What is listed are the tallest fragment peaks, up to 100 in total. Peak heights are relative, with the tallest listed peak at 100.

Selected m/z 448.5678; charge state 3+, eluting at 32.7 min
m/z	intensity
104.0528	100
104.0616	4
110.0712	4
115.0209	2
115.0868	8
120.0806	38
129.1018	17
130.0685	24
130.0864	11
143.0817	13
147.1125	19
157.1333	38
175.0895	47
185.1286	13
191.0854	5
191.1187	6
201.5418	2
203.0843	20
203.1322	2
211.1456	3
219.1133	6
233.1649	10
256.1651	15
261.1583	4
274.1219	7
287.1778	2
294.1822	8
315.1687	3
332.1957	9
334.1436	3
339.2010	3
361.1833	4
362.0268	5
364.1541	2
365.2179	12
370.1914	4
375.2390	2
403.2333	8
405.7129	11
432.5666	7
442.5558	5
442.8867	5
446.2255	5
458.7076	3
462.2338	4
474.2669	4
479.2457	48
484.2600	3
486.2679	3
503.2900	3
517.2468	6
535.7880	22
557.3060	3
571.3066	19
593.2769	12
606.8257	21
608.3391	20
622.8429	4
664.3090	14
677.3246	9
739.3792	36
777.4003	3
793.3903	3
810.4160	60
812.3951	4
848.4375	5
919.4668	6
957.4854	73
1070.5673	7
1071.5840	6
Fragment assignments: 104.0528 is Imm-M, 115.0868 is internal AA-CO, 120.0806 is Imm-F, 129.1018 is y1-H2O, 130.0864 is y1-NH3, 143.0817 is internal AA, 147.1125 is y1, 157.1333 is internal AI-CO, 175.0895 is a2, 185.1286 is internal AI, 191.1187 is internal FA-CO, 203.0843 is b2, 219.1133 is internal FA, 233.1649 is internal IF-CO, 256.1651 is internal AAI, 261.1583 is internal IF, 274.1219 is b3, 294.1822 is y2, 332.1957 is internal AIF, 365.2179 is y3, 370.1914 is y6++, 403.2333 is internal AAIF, 405.7129 is y7++, 442.8867 is precursor-NH3+++, 462.2338 is y4-H2O, 479.2457 is y8++, 517.2468 is b10-NH3++, 535.7880 is y9++, 571.3066 is y10++, 606.8257 is y11++, 608.3391 is y5, 739.3792 is y6, 793.3903 is y7-NH3, 810.4160 is y7, 957.4854 is y8, 1070.5673 is y9
Suggested sequence: MAAIFAMKDAFK
Confidence: 0.99
Formula: C62H98N14O15S2 | Monoisotopic mass: 1342.6778 Da | Mass error: +2.8 ppm | Bonds covered: 10 of 11 | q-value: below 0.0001 | From protein: Elongation factor G (fusA, B2UMU2) | Residues: 606-617 | Protein's organism: Akkermansia muciniphila

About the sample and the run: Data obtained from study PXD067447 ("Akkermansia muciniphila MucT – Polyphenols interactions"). The specimen is from Akkermansia muciniphila ATCC BAA-835. The enzyme used for digestion was trypsin. Instrument = Orbitrap Exploris 480; fragmentation = HCD.